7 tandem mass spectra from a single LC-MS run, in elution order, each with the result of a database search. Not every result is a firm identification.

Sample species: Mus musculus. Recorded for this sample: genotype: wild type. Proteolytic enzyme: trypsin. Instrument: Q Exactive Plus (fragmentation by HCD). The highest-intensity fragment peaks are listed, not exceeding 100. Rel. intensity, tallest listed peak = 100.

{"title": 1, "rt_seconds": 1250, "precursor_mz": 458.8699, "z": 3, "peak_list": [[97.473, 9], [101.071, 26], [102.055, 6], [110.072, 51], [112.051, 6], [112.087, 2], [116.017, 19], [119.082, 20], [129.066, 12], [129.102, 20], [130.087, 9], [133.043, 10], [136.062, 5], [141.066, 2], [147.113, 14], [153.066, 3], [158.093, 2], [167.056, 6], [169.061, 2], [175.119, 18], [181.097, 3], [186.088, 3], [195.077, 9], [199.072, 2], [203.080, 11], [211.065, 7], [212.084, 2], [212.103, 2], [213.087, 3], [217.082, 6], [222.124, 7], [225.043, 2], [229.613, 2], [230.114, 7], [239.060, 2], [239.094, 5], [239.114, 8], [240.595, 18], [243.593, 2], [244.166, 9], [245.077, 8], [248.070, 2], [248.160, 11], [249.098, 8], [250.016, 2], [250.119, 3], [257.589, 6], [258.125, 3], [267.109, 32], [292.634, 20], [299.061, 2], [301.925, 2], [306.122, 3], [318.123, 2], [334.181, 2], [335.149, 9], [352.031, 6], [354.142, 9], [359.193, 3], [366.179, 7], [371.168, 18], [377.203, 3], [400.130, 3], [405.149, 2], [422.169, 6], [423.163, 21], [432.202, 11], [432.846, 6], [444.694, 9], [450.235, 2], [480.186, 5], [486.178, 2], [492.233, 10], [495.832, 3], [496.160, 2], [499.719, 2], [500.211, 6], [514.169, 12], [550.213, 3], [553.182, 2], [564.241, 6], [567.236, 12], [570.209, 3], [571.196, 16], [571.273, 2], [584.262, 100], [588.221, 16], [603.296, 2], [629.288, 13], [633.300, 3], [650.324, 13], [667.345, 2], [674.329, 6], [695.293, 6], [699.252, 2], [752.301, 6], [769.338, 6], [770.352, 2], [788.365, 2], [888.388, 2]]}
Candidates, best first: {"TQEQC[Carbamidomethyl]VHN[Deamidated]ETK": "firm"}
Precursor mass error: -0.2 ppm
Matched peaks: 101.071 = Q immonium, 102.055 = E immonium, 110.072 = H immonium, 129.102 = y1-H2O, 130.087 = y1-NH3, 133.043 = C(cam) immonium, 147.113 = y1, 212.103 = b2-H2O, 213.087 = b2-NH3, 230.114 = b2, 248.160 = y2, 359.193 = y3-H2O, 377.203 = y3, 444.694 = y7++, 492.233 = y4, 499.719 = y8-H2O++, 500.211 = y8-NH3++, 564.241 = y9-H2O++, 629.288 = y5, 888.388 = y7

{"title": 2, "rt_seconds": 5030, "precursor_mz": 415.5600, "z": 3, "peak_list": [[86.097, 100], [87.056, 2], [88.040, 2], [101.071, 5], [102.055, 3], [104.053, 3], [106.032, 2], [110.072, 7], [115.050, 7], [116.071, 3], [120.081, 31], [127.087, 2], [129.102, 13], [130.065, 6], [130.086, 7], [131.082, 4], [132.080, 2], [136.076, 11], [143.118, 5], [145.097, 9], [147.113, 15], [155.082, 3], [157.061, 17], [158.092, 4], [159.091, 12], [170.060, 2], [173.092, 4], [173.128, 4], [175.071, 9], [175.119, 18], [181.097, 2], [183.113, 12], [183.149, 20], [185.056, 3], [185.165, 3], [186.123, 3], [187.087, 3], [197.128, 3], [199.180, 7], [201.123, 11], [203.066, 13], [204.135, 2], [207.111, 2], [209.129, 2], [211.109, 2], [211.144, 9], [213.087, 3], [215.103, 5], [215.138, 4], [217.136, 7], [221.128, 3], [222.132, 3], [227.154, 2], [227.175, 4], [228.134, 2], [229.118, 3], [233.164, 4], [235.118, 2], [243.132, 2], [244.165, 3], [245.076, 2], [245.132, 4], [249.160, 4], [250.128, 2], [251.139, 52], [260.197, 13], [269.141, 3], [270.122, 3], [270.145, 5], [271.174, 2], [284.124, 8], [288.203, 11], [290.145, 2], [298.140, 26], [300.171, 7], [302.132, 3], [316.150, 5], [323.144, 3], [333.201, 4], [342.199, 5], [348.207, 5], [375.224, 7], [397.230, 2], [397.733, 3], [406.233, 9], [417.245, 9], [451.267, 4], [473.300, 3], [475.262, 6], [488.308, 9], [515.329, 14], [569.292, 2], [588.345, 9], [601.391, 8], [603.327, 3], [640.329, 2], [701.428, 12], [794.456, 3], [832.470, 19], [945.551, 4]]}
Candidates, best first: {"SDPIMLLK[Carbamidomethyl]DR": "fair"}
Matched peaks: 86.097 = L/I immonium, 88.040 = D immonium, 104.053 = M immonium, 158.092 = y1-NH3, 175.071 = a2, 175.119 = y1, 185.056 = b2-H2O, 203.066 = b2, 290.145 = y2, 348.207 = y8+++, 475.262 = y3, 588.345 = y4, 701.428 = y5, 832.470 = y6, 945.551 = y7

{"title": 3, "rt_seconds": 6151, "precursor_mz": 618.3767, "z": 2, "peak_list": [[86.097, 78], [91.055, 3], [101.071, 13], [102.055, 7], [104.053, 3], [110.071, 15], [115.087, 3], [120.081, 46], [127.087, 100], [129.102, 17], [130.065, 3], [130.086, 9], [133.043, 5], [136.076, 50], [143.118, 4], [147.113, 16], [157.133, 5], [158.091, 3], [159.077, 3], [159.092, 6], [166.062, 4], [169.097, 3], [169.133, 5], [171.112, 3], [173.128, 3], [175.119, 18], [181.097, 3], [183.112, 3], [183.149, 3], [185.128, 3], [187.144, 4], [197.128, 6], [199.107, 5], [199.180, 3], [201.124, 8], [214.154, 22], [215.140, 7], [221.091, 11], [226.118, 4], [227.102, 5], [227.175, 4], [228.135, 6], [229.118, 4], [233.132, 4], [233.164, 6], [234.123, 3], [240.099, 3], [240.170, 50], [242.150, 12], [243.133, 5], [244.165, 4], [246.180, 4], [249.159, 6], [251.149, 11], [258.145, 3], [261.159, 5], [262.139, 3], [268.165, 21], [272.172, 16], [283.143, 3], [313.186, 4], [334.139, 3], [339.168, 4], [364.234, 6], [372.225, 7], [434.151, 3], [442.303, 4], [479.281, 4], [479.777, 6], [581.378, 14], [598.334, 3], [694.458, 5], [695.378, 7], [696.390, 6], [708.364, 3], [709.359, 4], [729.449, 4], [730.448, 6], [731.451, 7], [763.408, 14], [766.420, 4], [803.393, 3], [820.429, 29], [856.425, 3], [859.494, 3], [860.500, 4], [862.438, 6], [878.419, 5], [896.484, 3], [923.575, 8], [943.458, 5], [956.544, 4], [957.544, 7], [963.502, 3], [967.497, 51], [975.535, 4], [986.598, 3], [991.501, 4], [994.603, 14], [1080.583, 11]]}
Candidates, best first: {"[Carbamidomethyl]-ALATQLPVIPR": "tentative"}
Matched peaks: 86.097 = L/I immonium, 101.071 = a1, 158.091 = y1-NH3, 175.119 = y1, 214.154 = a2, 242.150 = b2, 272.172 = y2, 313.186 = b3, 581.378 = y5, 694.458 = y6, 923.575 = y8, 994.603 = y9

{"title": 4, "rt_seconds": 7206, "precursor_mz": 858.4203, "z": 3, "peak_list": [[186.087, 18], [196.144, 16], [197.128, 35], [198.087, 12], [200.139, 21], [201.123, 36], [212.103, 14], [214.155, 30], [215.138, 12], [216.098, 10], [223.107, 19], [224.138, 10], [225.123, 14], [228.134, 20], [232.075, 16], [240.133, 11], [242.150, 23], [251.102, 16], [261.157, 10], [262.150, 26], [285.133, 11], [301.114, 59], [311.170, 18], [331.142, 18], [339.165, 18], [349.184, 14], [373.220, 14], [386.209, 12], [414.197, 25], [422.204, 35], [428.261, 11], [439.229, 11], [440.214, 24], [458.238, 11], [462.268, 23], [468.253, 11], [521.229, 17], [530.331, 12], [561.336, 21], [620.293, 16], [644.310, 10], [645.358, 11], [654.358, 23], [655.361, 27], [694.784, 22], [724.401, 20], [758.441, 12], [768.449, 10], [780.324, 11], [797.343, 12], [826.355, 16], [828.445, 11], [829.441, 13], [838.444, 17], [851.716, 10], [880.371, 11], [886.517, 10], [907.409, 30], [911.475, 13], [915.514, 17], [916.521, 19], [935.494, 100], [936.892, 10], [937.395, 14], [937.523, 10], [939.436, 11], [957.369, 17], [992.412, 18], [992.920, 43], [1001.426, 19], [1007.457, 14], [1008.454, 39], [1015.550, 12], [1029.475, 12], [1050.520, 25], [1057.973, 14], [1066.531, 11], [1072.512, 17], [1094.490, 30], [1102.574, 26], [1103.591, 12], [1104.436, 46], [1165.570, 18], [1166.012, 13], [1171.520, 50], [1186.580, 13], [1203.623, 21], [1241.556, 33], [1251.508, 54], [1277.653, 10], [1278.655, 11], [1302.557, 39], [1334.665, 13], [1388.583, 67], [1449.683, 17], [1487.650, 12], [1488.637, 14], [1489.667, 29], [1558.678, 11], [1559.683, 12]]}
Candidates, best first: {"AC[Carbamidomethyl]VVHGSDLK[Carbamidomethyl]DMTSEQLDEILR": "tentative"}
Matched peaks: 232.075 = b2, 331.142 = b3, 530.331 = y4, 620.293 = b11++, 645.358 = y5, 758.441 = y6, 826.355 = b8, 939.436 = b9, 1015.550 = y8, 1072.512 = y18++, 1102.574 = y9, 1186.580 = y10-NH3, 1203.623 = y10, 1334.665 = y11, 1449.683 = y12

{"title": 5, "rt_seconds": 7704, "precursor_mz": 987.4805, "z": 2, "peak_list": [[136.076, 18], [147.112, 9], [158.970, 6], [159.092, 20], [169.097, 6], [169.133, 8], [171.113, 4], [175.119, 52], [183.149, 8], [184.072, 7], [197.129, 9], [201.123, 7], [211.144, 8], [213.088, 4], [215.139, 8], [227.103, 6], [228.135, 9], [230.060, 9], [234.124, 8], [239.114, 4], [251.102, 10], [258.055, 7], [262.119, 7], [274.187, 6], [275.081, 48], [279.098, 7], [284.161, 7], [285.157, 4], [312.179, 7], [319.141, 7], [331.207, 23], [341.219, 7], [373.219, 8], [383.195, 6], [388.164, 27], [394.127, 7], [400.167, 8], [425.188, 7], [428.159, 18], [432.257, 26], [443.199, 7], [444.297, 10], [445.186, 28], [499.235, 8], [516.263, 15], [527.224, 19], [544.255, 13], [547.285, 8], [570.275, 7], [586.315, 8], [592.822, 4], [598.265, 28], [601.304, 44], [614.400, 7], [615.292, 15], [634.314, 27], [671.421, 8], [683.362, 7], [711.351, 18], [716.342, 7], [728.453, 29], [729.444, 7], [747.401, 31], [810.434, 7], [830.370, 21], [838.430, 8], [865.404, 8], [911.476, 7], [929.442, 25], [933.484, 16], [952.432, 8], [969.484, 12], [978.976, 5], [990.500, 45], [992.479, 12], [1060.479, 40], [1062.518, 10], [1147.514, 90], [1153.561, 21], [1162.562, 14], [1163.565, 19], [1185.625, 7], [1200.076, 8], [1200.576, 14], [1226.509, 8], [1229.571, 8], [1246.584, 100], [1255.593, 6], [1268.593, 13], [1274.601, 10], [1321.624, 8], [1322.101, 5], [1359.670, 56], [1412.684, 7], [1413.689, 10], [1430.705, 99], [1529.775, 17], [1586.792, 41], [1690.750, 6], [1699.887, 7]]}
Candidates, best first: {"C[Carbamidomethyl]NLGVAIVSMVNN[Deamidated]STTHR": "firm"}
Precursor mass error: +0.3 ppm
Matched peaks: 171.113 = internal LG, 175.119 = y1, 228.135 = internal NL, 239.114 = internal TH, 258.055 = b2-NH3, 275.081 = b2, 285.157 = internal NLG, 312.179 = y2, 341.219 = internal LGVA, 388.164 = b3, 428.159 = b4-NH3, 445.186 = b4, 516.263 = a5, 527.224 = b5-NH3, 544.255 = b5, 598.265 = b6-NH3, 601.304 = y5, 615.292 = b6, 711.351 = b7-NH3, 830.370 = y7, 929.442 = y8, 1060.479 = y9, 1147.514 = y10, 1246.584 = y11, 1359.670 = y12, 1412.684 = y13-H2O, 1413.689 = y13-NH3, 1430.705 = y13, 1529.775 = y14, 1586.792 = y15, 1699.887 = y16

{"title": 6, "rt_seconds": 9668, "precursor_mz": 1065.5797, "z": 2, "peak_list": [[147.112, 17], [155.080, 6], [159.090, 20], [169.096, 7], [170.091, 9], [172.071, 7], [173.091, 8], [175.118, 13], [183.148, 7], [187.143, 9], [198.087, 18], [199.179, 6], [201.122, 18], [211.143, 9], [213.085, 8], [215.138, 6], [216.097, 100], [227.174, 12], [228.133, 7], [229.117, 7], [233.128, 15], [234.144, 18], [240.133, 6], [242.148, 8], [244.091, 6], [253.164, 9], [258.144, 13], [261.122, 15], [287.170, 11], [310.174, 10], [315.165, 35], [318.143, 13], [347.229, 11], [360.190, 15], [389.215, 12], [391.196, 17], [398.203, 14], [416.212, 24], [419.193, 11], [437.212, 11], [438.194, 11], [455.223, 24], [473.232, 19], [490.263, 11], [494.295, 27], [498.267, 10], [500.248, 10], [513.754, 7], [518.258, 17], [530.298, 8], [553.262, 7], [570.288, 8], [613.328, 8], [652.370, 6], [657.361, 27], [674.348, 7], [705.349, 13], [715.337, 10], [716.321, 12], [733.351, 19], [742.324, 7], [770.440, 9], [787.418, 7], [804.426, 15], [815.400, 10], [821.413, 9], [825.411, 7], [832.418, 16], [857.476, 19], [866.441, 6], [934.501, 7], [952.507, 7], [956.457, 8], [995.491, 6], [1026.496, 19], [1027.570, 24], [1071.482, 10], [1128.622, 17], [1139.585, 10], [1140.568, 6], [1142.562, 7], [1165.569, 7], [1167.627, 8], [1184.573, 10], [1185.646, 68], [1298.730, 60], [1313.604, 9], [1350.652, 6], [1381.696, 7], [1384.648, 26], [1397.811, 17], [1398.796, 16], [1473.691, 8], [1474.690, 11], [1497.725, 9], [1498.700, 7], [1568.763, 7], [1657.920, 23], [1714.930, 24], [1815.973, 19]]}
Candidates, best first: {"[Carbamidomethyl]-TGVTGPYVLGTGLSLYFLSK": "fair"}
Matched peaks: 147.112 = y1, 155.080 = internal GP, 198.087 = b2-H2O, 201.122 = internal VT, 216.097 = b2, 233.128 = internal PY-CO, 234.144 = y2, 240.133 = internal GVT-H2O, 258.144 = internal GVT, 261.122 = internal PY, 287.170 = a3, 315.165 = b3, 318.143 = internal GPY, 347.229 = y3, 360.190 = internal PYV, 398.203 = b4-H2O, 416.212 = b4, 419.193 = internal TGPY, 455.223 = b5-H2O, 473.232 = b5, 494.295 = y4, 530.298 = internal PYVLG, 570.288 = b6, 657.361 = y5, 705.349 = a7, 715.337 = b7-H2O, 733.351 = b7, 770.440 = y6, 804.426 = a8, 832.418 = b8, 857.476 = y7, 1027.570 = y9, 1128.622 = y10, 1142.562 = b12-H2O, 1167.627 = y11-H2O, 1185.646 = y11, 1298.730 = y12, 1397.811 = y13, 1657.920 = y15, 1714.930 = y16, 1815.973 = y17

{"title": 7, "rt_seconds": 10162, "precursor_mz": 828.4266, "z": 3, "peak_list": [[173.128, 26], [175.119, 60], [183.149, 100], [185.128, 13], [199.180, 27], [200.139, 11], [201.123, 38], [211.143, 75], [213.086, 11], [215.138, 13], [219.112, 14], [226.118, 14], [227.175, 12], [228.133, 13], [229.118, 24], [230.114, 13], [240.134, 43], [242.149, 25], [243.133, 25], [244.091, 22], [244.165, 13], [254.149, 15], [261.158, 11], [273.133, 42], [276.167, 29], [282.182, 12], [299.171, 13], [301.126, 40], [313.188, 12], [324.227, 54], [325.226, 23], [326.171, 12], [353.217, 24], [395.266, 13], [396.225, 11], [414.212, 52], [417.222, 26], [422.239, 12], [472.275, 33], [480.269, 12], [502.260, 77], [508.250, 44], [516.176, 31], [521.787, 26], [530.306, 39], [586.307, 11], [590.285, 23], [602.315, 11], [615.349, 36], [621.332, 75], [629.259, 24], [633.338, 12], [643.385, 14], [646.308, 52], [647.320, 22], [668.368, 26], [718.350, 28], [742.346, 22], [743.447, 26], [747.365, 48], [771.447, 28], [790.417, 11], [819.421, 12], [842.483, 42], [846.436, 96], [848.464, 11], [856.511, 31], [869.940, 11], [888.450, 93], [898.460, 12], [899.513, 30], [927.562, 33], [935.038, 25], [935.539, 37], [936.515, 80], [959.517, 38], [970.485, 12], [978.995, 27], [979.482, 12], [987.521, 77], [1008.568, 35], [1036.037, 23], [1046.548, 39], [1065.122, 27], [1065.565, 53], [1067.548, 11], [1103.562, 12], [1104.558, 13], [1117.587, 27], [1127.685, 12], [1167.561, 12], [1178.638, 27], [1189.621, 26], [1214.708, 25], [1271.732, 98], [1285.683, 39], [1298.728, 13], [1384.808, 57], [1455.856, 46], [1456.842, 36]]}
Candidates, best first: {"NWLLFAC[Carbamidomethyl]H[Carbamidomethyl]VTNEVAQLIQGGR": "fair"}
Matched peaks: 175.119 = y1, 273.133 = a2, 301.126 = b2, 414.212 = b3, 417.222 = y4, 530.306 = y5, 643.385 = y6, 771.447 = y7, 790.417 = y20+++, 842.483 = y8, 869.940 = y15++, 970.485 = y17-NH3++, 978.995 = y17++, 1285.683 = y12